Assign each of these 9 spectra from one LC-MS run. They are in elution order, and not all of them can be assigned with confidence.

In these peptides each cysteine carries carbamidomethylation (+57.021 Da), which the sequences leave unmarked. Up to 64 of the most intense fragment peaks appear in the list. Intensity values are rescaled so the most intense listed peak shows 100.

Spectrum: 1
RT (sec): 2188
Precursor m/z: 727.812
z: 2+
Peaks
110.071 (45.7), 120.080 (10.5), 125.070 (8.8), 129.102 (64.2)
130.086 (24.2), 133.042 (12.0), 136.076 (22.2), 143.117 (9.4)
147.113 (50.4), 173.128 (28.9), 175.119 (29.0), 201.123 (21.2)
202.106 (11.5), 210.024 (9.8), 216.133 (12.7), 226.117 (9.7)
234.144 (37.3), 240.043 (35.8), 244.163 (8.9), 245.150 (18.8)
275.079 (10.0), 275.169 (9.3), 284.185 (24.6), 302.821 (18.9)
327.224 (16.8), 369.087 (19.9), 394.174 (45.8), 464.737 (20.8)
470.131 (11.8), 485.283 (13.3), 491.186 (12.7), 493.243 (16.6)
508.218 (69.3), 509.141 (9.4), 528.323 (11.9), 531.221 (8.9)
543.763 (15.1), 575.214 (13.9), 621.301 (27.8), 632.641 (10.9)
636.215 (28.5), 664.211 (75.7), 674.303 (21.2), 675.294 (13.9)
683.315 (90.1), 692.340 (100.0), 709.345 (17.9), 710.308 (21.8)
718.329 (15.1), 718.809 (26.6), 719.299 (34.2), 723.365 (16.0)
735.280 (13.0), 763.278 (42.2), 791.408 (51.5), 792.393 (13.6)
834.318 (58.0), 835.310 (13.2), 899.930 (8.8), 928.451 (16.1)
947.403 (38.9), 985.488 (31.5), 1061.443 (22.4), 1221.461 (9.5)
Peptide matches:
  CGETGHVAINCSK, carrying a sodium ion in place of a proton (+21.982 Da) at an undetermined site: 90%
Source protein: CCHC-type zinc finger nucleic acid binding protein (Cnbp, P53996) | Neutral mass: 1453.609 Da
Labelled peaks:
- 110.071: imm H
- 129.102: y1-H2O
- 130.086: y1-NH3
- 133.042: a1
- 147.113: y1
- 216.133: y2-H2O
- 234.144: y2
- 275.079: int NC
- 369.087: b3
- 394.174: y3
- 464.737: y8(2+)
- 470.131: b4
- 491.186: y4-NH3
- 493.243: y9(2+)
- 508.218: y4
- 509.141: b5-H2O
- 531.221: b10(2+)
- 621.301: y5
- 636.215: a6
- 664.211: b6
- 692.340: y6
- 718.809: precursor-H2O(2+)
- 719.299: precursor-NH3(2+)
- 735.280: a7
- 763.278: b7
- 791.408: y7
- 834.318: b8
- 947.403: b9
- 985.488: y9
- 1061.443: b10
- 1221.461: b11

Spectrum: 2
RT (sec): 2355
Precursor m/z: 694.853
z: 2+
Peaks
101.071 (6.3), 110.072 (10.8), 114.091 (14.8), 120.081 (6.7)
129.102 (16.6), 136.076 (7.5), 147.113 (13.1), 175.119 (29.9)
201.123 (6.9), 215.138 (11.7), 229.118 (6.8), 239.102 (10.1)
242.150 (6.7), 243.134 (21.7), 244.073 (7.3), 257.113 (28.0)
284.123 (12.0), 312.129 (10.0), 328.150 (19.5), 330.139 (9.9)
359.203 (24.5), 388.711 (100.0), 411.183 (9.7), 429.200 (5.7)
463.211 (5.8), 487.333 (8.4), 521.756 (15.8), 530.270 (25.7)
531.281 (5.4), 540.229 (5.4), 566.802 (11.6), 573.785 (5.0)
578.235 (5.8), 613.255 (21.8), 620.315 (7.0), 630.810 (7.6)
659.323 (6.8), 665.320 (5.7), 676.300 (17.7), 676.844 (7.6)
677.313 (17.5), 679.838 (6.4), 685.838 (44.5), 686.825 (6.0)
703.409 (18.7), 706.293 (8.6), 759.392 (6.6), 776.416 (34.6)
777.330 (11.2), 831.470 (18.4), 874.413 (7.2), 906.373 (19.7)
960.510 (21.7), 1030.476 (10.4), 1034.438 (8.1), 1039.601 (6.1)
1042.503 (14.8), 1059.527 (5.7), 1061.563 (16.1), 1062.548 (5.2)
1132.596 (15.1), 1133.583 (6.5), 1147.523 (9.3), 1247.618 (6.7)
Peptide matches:
  [Acetyl]-VDATEQTDLAKR: 85%
PTMs: acetylation on the N-terminus | Calculated monoisotopic mass: 1387.6943 Da | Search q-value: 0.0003 | Source protein: Protein disulfide-isomerase A4 (Pdia4, P08003) | Neutral mass: 1387.691 Da
Labelled peaks:
- 101.071: imm Q
- 114.091: a1
- 175.119: y1
- 229.118: a2
- 239.102: b2-H2O
- 257.113: b2
- 328.150: b3
- 411.183: b4-H2O
- 429.200: b4
- 487.333: y4
- 531.281: y9(2+)
- 540.229: b5-H2O
- 566.802: y10(2+)
- 703.409: y6
- 831.470: y7
- 960.510: y8
- 1061.563: y9
- 1132.596: y10
- 1247.618: y11

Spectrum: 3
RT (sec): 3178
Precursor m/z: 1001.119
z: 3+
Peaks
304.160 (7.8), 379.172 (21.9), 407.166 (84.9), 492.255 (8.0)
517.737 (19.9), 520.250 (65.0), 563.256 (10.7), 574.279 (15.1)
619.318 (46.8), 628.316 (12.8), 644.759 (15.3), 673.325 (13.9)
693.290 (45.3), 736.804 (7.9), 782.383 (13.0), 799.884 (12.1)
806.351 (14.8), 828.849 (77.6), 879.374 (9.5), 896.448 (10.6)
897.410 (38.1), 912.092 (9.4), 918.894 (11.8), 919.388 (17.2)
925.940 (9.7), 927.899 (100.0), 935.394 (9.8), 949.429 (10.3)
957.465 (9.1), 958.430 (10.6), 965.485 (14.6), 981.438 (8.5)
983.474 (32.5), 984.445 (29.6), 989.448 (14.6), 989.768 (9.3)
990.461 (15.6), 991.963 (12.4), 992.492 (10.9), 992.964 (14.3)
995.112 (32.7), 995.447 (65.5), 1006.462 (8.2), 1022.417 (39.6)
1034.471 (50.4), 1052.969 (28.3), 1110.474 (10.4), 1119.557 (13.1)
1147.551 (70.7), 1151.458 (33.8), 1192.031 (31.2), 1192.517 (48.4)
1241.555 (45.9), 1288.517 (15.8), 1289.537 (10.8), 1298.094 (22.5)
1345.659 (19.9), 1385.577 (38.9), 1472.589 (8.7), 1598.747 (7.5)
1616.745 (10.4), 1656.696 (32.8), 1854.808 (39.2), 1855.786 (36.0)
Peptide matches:
  [Delta:H(2)C(2)]-EGGHIVYDHLPTPSSPHESENEECVR: 70%
Neutral mass: 3000.335 Da
Labelled peaks:
- 379.172: a4
- 407.166: b4
- 492.255: a5
- 517.737: b9(2+)
- 520.250: b5
- 563.256: y4
- 574.279: b10(2+)
- 619.318: b6
- 644.759: y10(2+)
- 673.325: b12(2+)
- 693.290: y11(2+)
- 736.804: y12(2+)
- 782.383: b7
- 799.884: b15-H2O(2+)
- 806.351: y6
- 828.849: y14(2+)
- 879.374: y15(2+)
- 897.410: b8
- 918.894: y16-H2O(2+)
- 919.388: y16-NH3(2+)
- 925.940: b17(2+)
- 927.899: y16(2+)
- 935.394: y7
- 949.429: y25(3+)
- 984.445: y17(2+)
- 990.461: b18(2+)
- 995.112: precursor-H2O(3+)
- 995.447: precursor-NH3(3+)
- 1022.417: y8
- 1034.471: b9
- 1052.969: y18(2+)
- 1110.474: y19(2+)
- 1119.557: a10
- 1147.551: b10
- 1151.458: y9
- 1192.031: y20(2+)
- 1241.555: y21(2+)
- 1288.517: y10
- 1298.094: y22(2+)
- 1345.659: b12
- 1385.577: y11
- 1472.589: y12
- 1598.747: b15-H2O
- 1616.745: b15
- 1656.696: y14
- 1854.808: y16

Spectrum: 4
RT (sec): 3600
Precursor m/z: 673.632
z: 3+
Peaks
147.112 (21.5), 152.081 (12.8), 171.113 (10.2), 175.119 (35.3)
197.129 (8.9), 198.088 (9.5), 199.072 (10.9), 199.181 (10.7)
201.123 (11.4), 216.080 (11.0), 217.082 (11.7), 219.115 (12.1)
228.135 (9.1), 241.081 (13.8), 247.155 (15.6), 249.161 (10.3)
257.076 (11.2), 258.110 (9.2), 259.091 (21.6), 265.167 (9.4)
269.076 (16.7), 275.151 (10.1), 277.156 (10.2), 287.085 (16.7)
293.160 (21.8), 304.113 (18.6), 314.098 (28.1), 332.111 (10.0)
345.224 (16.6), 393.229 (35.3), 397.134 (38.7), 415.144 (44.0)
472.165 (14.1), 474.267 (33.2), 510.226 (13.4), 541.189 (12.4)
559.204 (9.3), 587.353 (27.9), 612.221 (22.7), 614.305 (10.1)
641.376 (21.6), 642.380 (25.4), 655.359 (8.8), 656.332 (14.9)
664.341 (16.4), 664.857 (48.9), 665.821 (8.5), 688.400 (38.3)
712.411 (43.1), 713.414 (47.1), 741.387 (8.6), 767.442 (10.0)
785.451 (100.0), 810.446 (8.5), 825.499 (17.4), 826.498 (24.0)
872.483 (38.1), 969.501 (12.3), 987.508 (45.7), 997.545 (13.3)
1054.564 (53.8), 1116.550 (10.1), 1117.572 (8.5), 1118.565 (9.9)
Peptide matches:
  [Acetyl]-DEQGSAADSEDSPTIEAVR: 85%
PTMs: acetylation on the N-terminus | Calculated monoisotopic mass: 2017.8712 Da | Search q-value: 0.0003 | Source protein: Delta-aminolevulinic acid dehydratase (Alad, P10518) | Neutral mass: 2017.874 Da
Labelled peaks:
- 171.113: int AV
- 175.119: y1
- 199.072: int SE-H2O
- 217.082: int SE
- 258.110: int EQ
- 259.091: a2
- 269.076: b2-H2O
- 287.085: b2
- 314.098: int DSE-H2O
- 332.111: int DSE
- 345.224: y3
- 393.229: y7(2+)
- 397.134: b3-H2O
- 415.144: b3
- 472.165: b4
- 474.267: y4
- 541.189: b5-H2O
- 559.204: b5
- 587.353: y5
- 612.221: b6-H2O
- 688.400: y6
- 767.442: y7-H2O
- 785.451: y7
- 872.483: y8
- 969.501: y9-H2O
- 987.508: y9
- 1116.550: y10

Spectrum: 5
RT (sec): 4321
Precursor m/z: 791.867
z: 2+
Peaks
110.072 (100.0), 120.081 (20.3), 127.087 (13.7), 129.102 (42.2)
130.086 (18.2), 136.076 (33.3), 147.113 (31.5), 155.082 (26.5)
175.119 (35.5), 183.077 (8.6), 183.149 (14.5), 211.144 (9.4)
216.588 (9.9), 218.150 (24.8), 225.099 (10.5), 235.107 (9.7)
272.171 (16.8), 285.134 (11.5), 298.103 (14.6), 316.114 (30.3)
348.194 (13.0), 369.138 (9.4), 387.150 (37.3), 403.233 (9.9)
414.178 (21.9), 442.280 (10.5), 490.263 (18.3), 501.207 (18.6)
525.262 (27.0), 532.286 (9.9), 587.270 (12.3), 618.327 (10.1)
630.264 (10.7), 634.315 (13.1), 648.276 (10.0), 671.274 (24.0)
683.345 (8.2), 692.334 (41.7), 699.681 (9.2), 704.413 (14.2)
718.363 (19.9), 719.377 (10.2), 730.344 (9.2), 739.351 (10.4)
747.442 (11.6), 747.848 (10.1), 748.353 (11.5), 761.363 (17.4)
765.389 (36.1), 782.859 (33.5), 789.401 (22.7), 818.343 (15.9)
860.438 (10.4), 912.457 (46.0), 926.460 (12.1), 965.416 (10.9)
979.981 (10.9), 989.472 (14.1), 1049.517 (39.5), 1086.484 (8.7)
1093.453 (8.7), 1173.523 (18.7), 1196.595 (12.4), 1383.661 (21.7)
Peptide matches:
  [Acetyl]-ASDAFHFFQSGQAK: 85%
PTMs: acetylation on the N-terminus | Calculated monoisotopic mass: 1581.7212 Da | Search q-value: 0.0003 | Source protein: Clustered mitochondria protein homolog (Cluh, Q5SW19) | Neutral mass: 1581.719 Da
Labelled peaks:
- 110.072: imm H
- 120.081: imm F
- 129.102: y1-H2O
- 130.086: y1-NH3
- 147.113: y1
- 183.077: b2-H2O
- 218.150: y2
- 285.134: int FH
- 298.103: b3-H2O
- 316.114: b3
- 369.138: b4-H2O
- 387.150: b4
- 403.233: y4
- 490.263: y5
- 525.262: y9(2+)
- 618.327: y6
- 634.315: y11(2+)
- 671.274: b6
- 765.389: y7
- 782.859: precursor-H2O(2+)
- 818.343: b7
- 912.457: y8
- 965.416: b8
- 1049.517: y9
- 1196.595: y10

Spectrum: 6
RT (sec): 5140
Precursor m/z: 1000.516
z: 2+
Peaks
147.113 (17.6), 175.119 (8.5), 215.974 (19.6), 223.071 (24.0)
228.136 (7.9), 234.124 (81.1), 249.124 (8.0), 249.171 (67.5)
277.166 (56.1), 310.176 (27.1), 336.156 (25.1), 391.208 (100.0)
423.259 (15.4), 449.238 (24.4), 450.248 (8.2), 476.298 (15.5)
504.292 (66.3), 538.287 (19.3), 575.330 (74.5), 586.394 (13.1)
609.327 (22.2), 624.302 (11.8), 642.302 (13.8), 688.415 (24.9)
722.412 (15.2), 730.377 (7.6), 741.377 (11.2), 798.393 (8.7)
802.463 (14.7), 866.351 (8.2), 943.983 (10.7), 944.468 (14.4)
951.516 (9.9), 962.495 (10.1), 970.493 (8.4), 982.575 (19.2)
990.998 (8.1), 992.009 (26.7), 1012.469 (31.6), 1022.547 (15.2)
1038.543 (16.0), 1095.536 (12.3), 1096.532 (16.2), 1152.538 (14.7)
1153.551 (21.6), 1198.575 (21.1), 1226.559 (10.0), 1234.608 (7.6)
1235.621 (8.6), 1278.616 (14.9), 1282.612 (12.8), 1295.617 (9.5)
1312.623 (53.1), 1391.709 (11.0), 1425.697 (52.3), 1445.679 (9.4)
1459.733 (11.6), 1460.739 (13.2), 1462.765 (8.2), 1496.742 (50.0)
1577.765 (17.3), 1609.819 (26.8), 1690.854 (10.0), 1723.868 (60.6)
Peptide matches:
  [Delta:H(2)C(2)]-IHNLALNCSTQLADLYK: 85%
PTMs: an acetaldehyde adduct on the N-terminus | Calculated monoisotopic mass: 1999.0197 Da | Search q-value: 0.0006 | Source protein: SEC24 homolog D, COPII coat complex component (Sec24d, Q6NXL1) | Neutral mass: 1999.017 Da
Labelled peaks:
- 147.113: y1
- 228.136: int NL
- 249.171: a2
- 277.166: b2
- 310.176: y2
- 391.208: b3
- 423.259: y3
- 476.298: a4
- 504.292: b4
- 538.287: y4
- 575.330: b5
- 609.327: y5
- 688.415: b6
- 722.412: y6
- 802.463: b7
- 944.468: b8-H2O
- 951.516: y8
- 962.495: b8
- 992.009: precursor-NH3(2+)
- 1038.543: y9
- 1198.575: y10
- 1278.616: b11
- 1312.623: y11
- 1391.709: b12
- 1425.697: y12
- 1462.765: b13
- 1496.742: y13
- 1577.765: b14
- 1609.819: y14
- 1690.854: b15
- 1723.868: y15

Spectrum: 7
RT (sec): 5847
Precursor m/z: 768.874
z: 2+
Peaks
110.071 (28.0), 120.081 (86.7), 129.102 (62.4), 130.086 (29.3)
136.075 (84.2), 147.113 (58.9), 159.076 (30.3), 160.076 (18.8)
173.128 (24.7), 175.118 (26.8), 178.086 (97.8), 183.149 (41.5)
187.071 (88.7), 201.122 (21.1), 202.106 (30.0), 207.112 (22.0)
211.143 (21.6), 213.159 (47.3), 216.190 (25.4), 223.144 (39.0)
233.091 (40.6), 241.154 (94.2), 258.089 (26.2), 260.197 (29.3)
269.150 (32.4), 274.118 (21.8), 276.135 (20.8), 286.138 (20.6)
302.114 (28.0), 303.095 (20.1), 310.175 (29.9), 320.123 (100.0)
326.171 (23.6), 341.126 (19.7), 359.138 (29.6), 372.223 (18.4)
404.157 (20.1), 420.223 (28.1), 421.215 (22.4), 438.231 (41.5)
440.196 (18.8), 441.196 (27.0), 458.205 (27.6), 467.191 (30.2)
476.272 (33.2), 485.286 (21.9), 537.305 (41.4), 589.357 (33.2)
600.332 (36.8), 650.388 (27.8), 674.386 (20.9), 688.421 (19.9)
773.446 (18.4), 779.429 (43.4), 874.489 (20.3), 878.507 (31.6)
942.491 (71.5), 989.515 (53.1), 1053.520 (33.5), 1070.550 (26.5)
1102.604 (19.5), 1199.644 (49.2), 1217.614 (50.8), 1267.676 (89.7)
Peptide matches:
  [Acetyl]-YNFQYELVQYK: 60%
Neutral mass: 1535.733 Da
Labelled peaks:
- 120.081: imm F
- 129.102: y1-H2O
- 130.086: y1-NH3
- 136.075: imm Y
- 147.113: y1
- 178.086: a1
- 302.114: b2-H2O
- 303.095: b2-NH3
- 310.175: y2
- 320.123: b2
- 420.223: y3-H2O
- 438.231: y3
- 467.191: b3
- 537.305: y4
- 650.388: y5
- 779.429: y6
- 942.491: y7
- 1053.520: y8-NH3
- 1070.550: y8
- 1217.614: y9

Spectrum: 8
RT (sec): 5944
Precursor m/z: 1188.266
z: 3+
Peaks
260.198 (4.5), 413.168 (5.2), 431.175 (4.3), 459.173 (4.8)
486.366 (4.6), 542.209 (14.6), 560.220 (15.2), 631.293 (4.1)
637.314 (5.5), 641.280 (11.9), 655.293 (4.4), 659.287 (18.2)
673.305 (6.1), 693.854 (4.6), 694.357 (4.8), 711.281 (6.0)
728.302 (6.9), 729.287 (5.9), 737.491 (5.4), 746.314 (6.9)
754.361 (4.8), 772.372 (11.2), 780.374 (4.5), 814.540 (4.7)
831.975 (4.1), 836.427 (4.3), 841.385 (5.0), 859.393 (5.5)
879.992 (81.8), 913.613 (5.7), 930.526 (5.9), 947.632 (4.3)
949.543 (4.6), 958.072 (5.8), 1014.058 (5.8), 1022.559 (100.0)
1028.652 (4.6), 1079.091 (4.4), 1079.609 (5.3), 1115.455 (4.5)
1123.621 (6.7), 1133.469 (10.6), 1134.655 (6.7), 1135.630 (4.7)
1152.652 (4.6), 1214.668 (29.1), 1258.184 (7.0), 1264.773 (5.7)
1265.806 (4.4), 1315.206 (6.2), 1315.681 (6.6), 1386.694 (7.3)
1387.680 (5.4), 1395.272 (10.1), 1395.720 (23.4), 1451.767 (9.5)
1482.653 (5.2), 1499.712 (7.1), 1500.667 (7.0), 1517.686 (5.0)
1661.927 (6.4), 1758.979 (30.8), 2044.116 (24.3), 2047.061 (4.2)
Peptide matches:
  VEDDTVICNSPSSIPSTPPGQDHVDVSIQLLLK with an M+2 precursor: 99%
PTMs: only the fixed ones | Calculated monoisotopic mass: 3559.7716 Da | Neutral mass: 3561.776 Da (M+2 peak)
Labelled peaks:
- 260.198: y2
- 431.175: a4
- 459.173: b4
- 486.366: y4
- 542.209: b5-H2O
- 560.220: b5
- 631.293: a6
- 641.280: b6-H2O
- 659.287: b6
- 754.361: b7-H2O
- 772.372: b7
- 814.540: y7
- 879.992: y16(2+)
- 913.613: y8
- 930.526: y17(2+)
- 1014.058: y19-NH3(2+)
- 1022.559: y19(2+)
- 1028.652: y9
- 1079.091: y20(2+)
- 1115.455: b10-H2O
- 1133.469: b10
- 1214.668: y23(2+)
- 1258.184: y24(2+)
- 1264.773: y11
- 1315.206: y25(2+)
- 1386.694: y26-NH3(2+)
- 1451.767: y27(2+)
- 1500.667: b14-NH3
- 1517.686: b14
- 1661.927: y15
- 1758.979: y16
- 2044.116: y19

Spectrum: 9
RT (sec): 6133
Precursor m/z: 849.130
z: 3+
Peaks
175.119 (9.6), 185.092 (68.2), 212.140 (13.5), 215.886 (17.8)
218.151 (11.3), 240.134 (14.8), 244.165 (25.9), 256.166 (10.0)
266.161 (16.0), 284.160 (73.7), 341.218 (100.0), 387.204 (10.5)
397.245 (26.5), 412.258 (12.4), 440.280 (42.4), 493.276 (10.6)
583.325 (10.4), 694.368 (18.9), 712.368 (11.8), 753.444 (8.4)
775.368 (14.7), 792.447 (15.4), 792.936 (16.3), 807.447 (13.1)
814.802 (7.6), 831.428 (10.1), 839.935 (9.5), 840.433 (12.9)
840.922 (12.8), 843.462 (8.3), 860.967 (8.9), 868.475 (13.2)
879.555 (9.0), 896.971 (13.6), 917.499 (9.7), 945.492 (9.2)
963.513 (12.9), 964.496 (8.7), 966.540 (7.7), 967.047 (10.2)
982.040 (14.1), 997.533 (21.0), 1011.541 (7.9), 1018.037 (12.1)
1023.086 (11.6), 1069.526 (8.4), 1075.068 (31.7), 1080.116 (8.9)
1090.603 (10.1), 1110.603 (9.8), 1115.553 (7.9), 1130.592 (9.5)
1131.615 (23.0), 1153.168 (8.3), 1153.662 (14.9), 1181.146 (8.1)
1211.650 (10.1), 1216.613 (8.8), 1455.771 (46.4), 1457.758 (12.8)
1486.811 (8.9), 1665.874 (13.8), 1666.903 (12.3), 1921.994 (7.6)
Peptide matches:
  [Acetyl]-AAVLWELHKPFTIEDIEVAPPK: 80%
Neutral mass: 2544.368 Da
Labelled peaks:
- 185.092: b2
- 244.165: y2
- 256.166: y5(2+)
- 266.161: int HK
- 284.160: b3
- 341.218: y3
- 397.245: b4
- 412.258: y4
- 583.325: b5
- 712.368: b6
- 753.444: y7
- 792.447: y14(2+)
- 807.447: b7-H2O
- 843.462: precursor-NH3(3+)
- 860.967: y15(2+)
- 868.475: y8
- 896.971: b15(2+)
- 917.499: y16(2+)
- 982.040: y17(2+)
- 1018.037: b17(2+)
- 1075.068: y18(2+)
- 1090.603: b9
- 1110.603: y10
- 1131.615: y19(2+)
- 1181.146: y20(2+)
- 1211.650: y11
- 1455.771: y13

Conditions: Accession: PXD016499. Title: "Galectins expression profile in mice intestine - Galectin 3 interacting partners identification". Species: Mus musculus. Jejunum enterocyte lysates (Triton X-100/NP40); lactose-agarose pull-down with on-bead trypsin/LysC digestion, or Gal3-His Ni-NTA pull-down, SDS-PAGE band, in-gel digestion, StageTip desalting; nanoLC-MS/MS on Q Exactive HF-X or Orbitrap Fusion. Sample details: strain: C57BL/6; material: jejunum enterocytes. Peptides were generated by digestion with trypsin. Precursor fragmentation: HCD.